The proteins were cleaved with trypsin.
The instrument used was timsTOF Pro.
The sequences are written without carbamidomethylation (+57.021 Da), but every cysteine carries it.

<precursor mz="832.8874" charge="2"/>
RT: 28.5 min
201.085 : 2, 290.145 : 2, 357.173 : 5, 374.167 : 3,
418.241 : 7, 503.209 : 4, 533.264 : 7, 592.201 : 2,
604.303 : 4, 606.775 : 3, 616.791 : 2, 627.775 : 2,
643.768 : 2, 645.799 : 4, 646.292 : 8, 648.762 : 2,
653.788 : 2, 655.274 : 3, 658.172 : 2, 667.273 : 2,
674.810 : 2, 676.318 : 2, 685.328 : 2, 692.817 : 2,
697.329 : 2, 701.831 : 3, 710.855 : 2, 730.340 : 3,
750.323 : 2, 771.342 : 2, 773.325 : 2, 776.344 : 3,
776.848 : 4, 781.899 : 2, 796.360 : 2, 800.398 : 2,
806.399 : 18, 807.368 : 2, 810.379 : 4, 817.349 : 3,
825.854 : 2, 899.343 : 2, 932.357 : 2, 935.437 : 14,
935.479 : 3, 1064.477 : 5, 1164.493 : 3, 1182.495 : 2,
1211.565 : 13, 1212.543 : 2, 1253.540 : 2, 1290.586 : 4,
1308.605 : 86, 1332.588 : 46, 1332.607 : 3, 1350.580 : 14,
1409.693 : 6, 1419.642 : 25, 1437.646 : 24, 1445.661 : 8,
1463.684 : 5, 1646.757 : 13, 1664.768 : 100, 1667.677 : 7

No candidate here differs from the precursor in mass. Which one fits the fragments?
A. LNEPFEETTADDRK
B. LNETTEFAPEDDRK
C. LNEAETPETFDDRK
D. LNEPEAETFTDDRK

Select A (LNEPFEETTADDRK). Matched b and y ions stand at 12 for A, 6 for B, 6 for C and 7 for D.

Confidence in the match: 99%
Fragment ions: y3 +DRK = 418.24; y4 +D = 533.26; y5 +A = 604.30; y7 +TT = 806.40; y8 +E = 935.44; y9 +E = 1064.48; y10 +F = 1211.57; y11 +P = 1308.61; y12 +E = 1437.65; y13 2+ +N = 776.34; b3 +LNE = 357.17; b6 +PFE = 730.34; y11-H2O = 1290.59; y11-H2O 2+ = 645.80; y11-NH3 2+ = 646.29; y12-H2O = 1419.64; parent = 1664.77; EPF internal = 374.17; EPFE internal = 503.21; y13 2+ iso1 = 776.85